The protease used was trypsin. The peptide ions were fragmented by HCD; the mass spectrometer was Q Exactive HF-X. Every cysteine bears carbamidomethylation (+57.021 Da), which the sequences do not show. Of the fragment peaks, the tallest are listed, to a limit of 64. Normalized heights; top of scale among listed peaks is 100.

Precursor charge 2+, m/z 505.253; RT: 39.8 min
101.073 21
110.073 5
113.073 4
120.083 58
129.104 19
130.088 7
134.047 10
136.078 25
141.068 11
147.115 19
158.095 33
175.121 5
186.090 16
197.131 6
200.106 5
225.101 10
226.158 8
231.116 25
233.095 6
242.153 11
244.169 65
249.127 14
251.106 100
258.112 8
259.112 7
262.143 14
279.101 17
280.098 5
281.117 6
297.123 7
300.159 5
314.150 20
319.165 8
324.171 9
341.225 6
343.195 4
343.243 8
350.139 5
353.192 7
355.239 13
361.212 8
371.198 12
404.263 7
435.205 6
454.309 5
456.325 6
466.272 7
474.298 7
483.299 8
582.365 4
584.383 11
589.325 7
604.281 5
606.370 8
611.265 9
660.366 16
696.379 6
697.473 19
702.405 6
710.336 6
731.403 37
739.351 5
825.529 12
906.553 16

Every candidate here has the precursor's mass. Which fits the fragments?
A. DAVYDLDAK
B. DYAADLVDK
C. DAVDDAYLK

Final answer: B, DYAADLVDK. In terms of matched b and y ions, the counts are 1 for A, 9 for B and 1 for C.

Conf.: confident, 99%
Peak identities: 129.104 (y1-H2O) | 130.088 (y1-NH3) | 136.078 (imm(Y)) | 147.115 (y1) | 251.106 (a2) | 258.112 (int. AAD) | 262.143 (y2) | 279.101 (b2) | 300.159 (int. ADL) | 350.139 (b3) | 361.212 (y3) | 371.198 (int. AADL) | 474.298 (y4) | 589.325 (y5) | 660.366 (y6) | 731.403 (y7)
Probably co-isolated: NAQIQLVPK, 2+, precursor 505.81. Ions: 186.090 (b2) | 244.169 (y2) | 314.150 (b3) | 456.325 (y4) | 584.383 (y5) | 697.473 (y6) | 825.529 (y7)